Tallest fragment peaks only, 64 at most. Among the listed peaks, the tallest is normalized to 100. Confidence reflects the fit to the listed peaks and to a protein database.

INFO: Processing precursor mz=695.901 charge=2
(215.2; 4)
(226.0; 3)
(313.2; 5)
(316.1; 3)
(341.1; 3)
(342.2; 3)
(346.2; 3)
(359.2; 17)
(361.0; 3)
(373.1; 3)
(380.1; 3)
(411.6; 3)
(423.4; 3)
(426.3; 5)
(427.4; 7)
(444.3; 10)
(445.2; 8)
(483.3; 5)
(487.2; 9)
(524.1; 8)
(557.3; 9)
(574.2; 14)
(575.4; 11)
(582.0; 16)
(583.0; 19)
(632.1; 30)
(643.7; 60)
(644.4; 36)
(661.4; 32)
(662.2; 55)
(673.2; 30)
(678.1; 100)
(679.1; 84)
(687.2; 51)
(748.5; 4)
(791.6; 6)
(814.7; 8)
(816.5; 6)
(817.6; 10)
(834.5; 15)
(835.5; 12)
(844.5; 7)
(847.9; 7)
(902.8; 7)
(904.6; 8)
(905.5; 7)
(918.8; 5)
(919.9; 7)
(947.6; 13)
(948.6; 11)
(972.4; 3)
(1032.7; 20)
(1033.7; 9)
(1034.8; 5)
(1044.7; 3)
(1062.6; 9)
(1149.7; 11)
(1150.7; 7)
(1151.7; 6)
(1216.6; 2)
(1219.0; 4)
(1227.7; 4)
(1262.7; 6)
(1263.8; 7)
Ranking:
1. KLSDIFLSKPS[Formyl]K | fairly confident, 85%
PTMs: formylation on S11
Chemical formula: C64H107N15O19
Theoretical neutral mass: 1389.7868 Da
Explained intensity: 31%
Cleavages seen: 8 of 11
Protein: Transcription regulatory protein SNF2 (SNF2, P22082)
Protein positions: 1571-1582
Protein's organism: Saccharomyces cerevisiae
Residues the ladder does not order: F6-L7, P10-K12
Annotated peaks:
y3	359.2
y4	487.2
y5	574.2
y7	834.5
y8	947.6
y9	1062.6
y10	1149.7
y11	1262.7
y11(2+)	632.1
b4	444.3
b5	557.3
b7	817.6
b8	904.6
b9	1032.7
y3-NH3	342.2
y7-H2O	816.5
y9-H2O	1044.7
b4-H2O	426.3
b4-NH3	427.4
b11-NH3	1227.7
prec-H2O(2+)	687.2
b9 M+1	1033.7
y10 M+1	1150.7

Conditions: Sample organism: Saccharomyces cerevisiae. Sample conditions: material: Snf2-GFP affinity purification; extract: GFP nanobody pull-down, in-gel trypsin digest. Protein cleavage by trypsin. Spectra from Orbitrap Fusion. Fragment tolerance: 0.5 m/z.